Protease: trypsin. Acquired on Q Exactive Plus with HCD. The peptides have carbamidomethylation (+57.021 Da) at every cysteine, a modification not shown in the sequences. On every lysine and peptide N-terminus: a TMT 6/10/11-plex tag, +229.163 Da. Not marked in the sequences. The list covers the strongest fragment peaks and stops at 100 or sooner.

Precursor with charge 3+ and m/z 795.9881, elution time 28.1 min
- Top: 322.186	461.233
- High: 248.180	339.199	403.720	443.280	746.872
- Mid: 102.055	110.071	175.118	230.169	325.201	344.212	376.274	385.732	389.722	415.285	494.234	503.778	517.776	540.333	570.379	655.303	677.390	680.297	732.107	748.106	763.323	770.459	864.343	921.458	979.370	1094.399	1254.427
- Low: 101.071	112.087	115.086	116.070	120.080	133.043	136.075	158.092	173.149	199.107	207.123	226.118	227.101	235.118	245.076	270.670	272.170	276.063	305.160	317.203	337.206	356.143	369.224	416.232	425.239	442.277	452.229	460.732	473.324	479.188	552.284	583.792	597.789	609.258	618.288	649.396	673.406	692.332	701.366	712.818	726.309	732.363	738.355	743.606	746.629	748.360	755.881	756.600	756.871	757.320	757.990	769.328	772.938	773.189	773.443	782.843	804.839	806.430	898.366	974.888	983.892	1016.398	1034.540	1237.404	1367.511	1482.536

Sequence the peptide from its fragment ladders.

Precursor m/z 795.9881 at 3+ works out to 2384.942 Da neutral mass.

y ions read from the C-terminal end; the starting point is water plus a proton (19.018):
y1 175.118: +156.100 = R
y2 322.186: +147.068 = F
y4 494.234: +172.048 = tentatively D + G, order unknown
y5 609.258: +115.024 = D
y6 680.297: +71.039 = A
Subtracting the last y ion from MH+: 1705.65 = a gap, not read here

b ladder from the N-terminus, baseline proton = 1.007:
b1 344.212: +343.205 = N with the terminal +229.16
b2 443.280: +99.068 = V
b3 540.333: +97.053 = P
b4 677.390: +137.057 = H
b5 806.430: +129.040 = E
b6 921.458: +115.028 = D
b7 1034.540: +113.082 = L/I

Given the precursor mass, the b ion at 1034.540 and the y ion at 680.297 break bonds that are 672.12 apart: a gap, not read here

Sequence with mass gaps: NVPHEDL[gap 672.12]AD[gap 172.048]FR. Any L could be I.

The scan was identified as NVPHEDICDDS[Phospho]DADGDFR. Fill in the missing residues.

672.12 = C[Carbamidomethyl]DDS[Phospho]D (calculated 672.110)
172.048 = GD (calculated 172.048)
The whole peptide comes to 2384.942 Da, against 2384.942 measured.

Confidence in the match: 0.99
Peak labels: 102.055 -> Imm-E | 110.071 -> Imm-H | 112.087 -> Imm-R-17 | 120.080 -> Imm-F | 133.043 -> Imm-C(cam) | 158.092 -> y1-17 | 175.118 -> y1 | 207.123 -> int(PH-28) | 230.169 -> tag ion | 235.118 -> int(PH) | 245.076 -> int(ED) | 276.063 -> int(CD) | 305.160 -> y2-17 | 322.186 -> y2 | 339.199 -> b4^2+ | 344.212 -> b1 | 403.720 -> b5^2+ | 415.285 -> a2 | 443.280 -> b2 | 452.229 -> b6-18^2+ | 461.233 -> b6^2+ | 479.188 -> int(PHED) | 494.234 -> y4 | 517.776 -> b7^2+ | 540.333 -> b3 | 597.789 -> b8^2+ | 609.258 -> y5 | 649.396 -> a4 | 655.303 -> b9^2+ | 677.390 -> b4 | 680.297 -> y6 | 712.818 -> b10^2+ | 763.323 -> precursor-98^3+ | 804.839 -> b12-98^2+ | 806.430 -> b5 | 864.343 -> y8-98 | 921.458 -> b6 | 979.370 -> y9-98 | 983.892 -> b16-98^2+ | 1034.540 -> b7 | 1094.399 -> y10-98 | 1254.427 -> y11-98 | 1367.511 -> y12-98 | 1482.536 -> y13-98